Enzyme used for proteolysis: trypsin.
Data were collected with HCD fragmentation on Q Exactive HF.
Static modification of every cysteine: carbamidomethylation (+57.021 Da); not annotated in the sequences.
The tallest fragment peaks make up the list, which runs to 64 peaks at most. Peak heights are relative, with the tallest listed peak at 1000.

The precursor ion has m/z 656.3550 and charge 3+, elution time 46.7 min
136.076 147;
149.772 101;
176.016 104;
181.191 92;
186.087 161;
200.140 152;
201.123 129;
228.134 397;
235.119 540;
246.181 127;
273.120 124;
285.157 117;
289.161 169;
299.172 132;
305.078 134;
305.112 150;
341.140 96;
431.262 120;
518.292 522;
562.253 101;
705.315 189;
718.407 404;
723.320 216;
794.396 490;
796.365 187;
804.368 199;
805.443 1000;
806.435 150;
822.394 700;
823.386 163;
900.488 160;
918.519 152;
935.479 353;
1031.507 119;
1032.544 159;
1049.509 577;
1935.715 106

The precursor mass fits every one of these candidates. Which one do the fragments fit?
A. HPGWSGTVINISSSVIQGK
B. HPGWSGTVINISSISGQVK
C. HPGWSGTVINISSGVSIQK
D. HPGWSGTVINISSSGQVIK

Candidate B, HPGWSGTVINISSISGQVK. b and y ion matches: 8 for A, 11 for B, 8 for C and 8 for D.

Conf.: almost certain, 99%
Fragment assignments: 186.087 = int. GQ; 200.140 = int. IN-CO; 201.123 = int. TV; 228.134 = int. IN; 235.119 = b_2; 246.181 = y_2; 273.120 = int. SGQ; 285.157 = int. GQV; 431.262 = y_4; 518.292 = y_5; 705.315 = b_7-H2O; 718.407 = y_7; 723.320 = b_7; 794.396 = a_8; 804.368 = b_8-H2O; 805.443 = y_8; 822.394 = b_8; 918.519 = y_9; 935.479 = b_9; 1031.507 = b_10-H2O; 1049.509 = b_10